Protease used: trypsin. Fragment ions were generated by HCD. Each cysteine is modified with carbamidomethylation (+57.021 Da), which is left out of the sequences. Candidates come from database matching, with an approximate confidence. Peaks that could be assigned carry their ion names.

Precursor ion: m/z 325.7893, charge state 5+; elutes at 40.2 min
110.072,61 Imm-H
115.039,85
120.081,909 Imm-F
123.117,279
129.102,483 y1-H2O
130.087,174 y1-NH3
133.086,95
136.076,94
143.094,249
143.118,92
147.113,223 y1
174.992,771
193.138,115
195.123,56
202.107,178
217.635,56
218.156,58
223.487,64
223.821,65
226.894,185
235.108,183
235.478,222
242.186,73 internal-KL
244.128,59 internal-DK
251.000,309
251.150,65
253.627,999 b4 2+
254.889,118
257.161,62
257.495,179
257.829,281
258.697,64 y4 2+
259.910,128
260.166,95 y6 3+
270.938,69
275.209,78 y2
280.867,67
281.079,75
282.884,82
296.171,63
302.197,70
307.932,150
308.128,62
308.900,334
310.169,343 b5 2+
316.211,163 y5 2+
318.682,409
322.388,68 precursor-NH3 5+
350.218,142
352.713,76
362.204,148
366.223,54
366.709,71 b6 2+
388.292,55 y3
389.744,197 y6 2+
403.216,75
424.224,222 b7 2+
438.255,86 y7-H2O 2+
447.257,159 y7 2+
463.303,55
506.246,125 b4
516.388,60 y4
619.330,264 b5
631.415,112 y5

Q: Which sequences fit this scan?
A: HRPDLIDFDKLKK
Conf.: 99%